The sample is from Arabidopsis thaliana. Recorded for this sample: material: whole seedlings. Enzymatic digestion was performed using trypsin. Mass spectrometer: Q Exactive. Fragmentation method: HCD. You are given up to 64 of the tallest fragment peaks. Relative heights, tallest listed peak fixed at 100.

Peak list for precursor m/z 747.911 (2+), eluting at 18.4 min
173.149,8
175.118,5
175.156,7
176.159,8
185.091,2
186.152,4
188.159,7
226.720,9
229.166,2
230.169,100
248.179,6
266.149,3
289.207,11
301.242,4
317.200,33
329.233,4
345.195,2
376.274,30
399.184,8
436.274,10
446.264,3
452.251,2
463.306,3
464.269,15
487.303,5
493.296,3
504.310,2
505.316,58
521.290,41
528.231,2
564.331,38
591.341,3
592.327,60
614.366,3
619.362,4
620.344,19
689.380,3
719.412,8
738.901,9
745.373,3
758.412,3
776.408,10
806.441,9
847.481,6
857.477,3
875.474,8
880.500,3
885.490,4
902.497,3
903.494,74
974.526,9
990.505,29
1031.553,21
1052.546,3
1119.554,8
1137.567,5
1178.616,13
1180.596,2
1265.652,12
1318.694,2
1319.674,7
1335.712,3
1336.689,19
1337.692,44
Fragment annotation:
376.274,y1
505.316,y2
620.344,y3
719.412,y4
806.441,y5
903.494,y6
452.251,y6^2
974.526,y7
1031.553,y8
1178.616,y9
317.200,b1
464.269,b2
521.290,b3
592.327,b4
689.380,b5
776.408,b6
875.474,b7
990.505,b8
1119.554,b9
487.303,y2-H2O
885.490,y6-H2O
289.207,a1
436.274,a2
493.296,a3
564.331,a4
847.481,a7
738.901,prec-H2O^2
185.091,internal PS
399.184,internal PSVD
528.231,internal PSVDE
230.169,whole tag
Shortlist: {"[+229.1629]-SFGAPSVDEK[+229.1629]": "very strong, 99%"}
Calculated mass: 1493.8132 Da
Bonds covered: 9 of 9
Stretches of unproven order: none